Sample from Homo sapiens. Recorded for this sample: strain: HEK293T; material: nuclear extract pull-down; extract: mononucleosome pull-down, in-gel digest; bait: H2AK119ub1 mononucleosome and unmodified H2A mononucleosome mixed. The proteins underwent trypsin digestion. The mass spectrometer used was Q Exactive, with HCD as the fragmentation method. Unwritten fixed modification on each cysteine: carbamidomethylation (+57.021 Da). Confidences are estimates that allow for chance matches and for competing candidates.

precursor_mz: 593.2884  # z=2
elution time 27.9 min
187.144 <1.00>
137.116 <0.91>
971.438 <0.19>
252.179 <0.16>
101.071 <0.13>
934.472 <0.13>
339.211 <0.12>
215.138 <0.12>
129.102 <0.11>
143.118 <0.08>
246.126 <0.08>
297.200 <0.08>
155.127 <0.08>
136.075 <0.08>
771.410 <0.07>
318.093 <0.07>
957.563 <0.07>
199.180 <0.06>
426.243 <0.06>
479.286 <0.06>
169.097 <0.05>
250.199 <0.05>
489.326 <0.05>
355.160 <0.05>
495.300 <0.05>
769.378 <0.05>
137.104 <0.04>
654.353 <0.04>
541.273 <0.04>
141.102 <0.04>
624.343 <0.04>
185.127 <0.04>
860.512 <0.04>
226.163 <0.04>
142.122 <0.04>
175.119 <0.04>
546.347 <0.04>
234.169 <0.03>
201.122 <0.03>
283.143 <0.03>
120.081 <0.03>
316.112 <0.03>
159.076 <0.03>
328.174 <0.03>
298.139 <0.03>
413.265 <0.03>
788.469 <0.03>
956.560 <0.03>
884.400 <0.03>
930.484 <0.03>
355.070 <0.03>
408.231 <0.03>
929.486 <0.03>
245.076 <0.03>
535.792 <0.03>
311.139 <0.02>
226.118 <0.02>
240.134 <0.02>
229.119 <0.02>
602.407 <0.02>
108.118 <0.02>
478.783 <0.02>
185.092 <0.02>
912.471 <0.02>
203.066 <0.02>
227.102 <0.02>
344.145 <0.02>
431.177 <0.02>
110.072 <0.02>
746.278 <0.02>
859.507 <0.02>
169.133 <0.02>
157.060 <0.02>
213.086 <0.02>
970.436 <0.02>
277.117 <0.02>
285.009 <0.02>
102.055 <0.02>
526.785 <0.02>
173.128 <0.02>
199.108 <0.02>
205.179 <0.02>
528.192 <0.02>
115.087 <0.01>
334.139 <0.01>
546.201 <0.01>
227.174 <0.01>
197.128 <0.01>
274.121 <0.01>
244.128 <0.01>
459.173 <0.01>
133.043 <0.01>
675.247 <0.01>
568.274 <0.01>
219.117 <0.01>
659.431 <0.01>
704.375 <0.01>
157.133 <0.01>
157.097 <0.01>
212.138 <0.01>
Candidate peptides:
- TLSDDLDEAAK[+8.0142] [near certain]
Modifications: a heavy SILAC label on K11 | Chemical formula: C42[13C]6H80N10[15N]2O22 | Calculated mass: 1184.5652 Da | Share of listed intensity explained: 50% | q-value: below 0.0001 | Protein's organism: Homo sapiens | Order not shown by the fragments: T1-L2
Assigned peaks:
- 102.055: imm. E
- 137.116: y1-H2O
- 155.127: y1
- 187.144: a2
- 197.128: b2-H2O
- 215.138: b2
- 226.163: y2
- 297.200: y3
- 316.112: int DEA
- 318.093: int SDD
- 344.145: int DDL
- 408.231: y4-H2O
- 426.243: y4
- 431.177: int LSDD
- 459.173: int DDLD
- 541.273: y5
- 654.353: y6
- 769.378: y7
- 884.400: y8
- 971.438: y9